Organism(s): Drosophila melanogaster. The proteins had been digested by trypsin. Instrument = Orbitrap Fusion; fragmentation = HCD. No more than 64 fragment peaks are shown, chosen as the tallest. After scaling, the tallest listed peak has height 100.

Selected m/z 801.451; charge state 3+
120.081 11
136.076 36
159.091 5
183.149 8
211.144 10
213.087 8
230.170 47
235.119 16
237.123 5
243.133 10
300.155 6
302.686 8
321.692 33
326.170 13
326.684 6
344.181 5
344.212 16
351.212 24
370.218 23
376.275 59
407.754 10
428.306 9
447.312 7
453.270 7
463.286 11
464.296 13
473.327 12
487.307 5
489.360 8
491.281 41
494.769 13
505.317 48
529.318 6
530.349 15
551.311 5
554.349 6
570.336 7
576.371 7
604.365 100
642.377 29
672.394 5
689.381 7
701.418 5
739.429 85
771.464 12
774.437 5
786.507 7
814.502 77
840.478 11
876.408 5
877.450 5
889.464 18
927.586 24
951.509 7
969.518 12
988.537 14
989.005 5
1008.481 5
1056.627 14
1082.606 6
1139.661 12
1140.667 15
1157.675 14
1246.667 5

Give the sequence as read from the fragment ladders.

A precursor at m/z 801.451 with charge 3+ means a neutral mass of 2401.331 Da.

y series, read from the C-terminus, starting from water plus a proton (19.018):
y1 376.275: +357.257 = K(+229.16)
y2 505.317: +129.042 = E
y3 642.377: +137.060 = H
y4 739.429: +97.052 = P
y5 840.478: +101.049 = T
y6 969.518: +129.040 = E
y7 1082.606: +113.088 = L/I
Difference between MH+ and the last y ion: 1319.73 = a gap, left open

Here is the b series, read from the N-terminus and starting from a proton (1.007):
b1 344.212: +343.205 = N with the terminal +229.16
b2 491.281: +147.069 = F
b3 604.365: +113.084 = L/I
b4 701.418: +97.053 = P
b5 814.502: +113.084 = L/I
b6 927.586: +113.084 = L/I
b7 1056.627: +129.041 = E
b8 1157.675: +101.048 = T

From b 1157.675, y 1082.606 and the neutral mass: 163.06 = Y

Sequence matched: (tmt)-NFLPLLETYLETPHEK(tmt) (theoretical mass 2401.330 Da). The mass differences alone cannot distinguish L from I.

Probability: 0.99
Fragment annotation: 120.081 [immonium F], 136.076 [immonium Y], 183.149 [internal LP-CO], 211.144 [internal LP], 230.170 [tag ion], 235.119 [internal PH], 243.133 [internal LE], 321.692 [y3(2+)], 326.170 [internal LET-H2O], 344.181 [internal LET], 344.212 [b1], 370.218 [y4(2+)], 376.275 [y1], 453.270 [internal PLLE], 463.286 [a2], 487.307 [y2-H2O], 491.281 [b2], 505.317 [y2], 576.371 [a3], 604.365 [b3], 642.377 [y3], 701.418 [b4], 739.429 [y4], 786.507 [a5], 814.502 [b5], 840.478 [y5], 927.586 [b6], 951.509 [y6-H2O], 969.518 [y6], 1056.627 [b7], 1082.606 [y7], 1139.661 [b8-H2O], 1140.667 [b8-H2O M+1], 1157.675 [b8]